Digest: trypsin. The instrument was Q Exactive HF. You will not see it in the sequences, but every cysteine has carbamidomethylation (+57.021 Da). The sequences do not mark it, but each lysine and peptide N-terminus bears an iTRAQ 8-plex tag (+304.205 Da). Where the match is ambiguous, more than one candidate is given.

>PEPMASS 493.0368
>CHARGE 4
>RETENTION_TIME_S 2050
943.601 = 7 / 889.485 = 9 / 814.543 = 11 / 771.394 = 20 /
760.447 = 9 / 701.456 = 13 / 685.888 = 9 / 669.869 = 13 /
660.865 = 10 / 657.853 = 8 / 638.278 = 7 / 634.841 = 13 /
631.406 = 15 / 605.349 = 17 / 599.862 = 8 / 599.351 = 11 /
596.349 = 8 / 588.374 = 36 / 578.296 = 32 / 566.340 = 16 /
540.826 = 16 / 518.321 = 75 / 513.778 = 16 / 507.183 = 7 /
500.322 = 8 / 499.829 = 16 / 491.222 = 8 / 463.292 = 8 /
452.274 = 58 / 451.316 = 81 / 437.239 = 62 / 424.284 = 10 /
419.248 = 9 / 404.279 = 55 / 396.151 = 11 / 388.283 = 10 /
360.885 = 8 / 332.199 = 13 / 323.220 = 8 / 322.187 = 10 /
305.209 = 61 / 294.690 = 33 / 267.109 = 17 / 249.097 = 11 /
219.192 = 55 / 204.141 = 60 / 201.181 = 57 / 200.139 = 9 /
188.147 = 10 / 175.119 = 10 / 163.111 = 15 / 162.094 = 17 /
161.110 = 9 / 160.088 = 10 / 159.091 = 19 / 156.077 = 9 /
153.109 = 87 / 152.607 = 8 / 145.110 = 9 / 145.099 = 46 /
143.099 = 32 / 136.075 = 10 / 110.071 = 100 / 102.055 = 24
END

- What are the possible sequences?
  FFGDAEKDK
Match probability: 99%

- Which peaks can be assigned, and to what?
  Imm-E (102.055); tag ion (305.209); a1 (424.284); y1 (451.316); b1 (452.274); y3++ (499.829); y2 (566.340); b2 (599.351); y5++ (599.862); y7++ (685.888); b4 (771.394)

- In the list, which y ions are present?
  y1, y2, y3, y5 and y7.

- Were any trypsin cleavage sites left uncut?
  The sequence shows 1: after K7.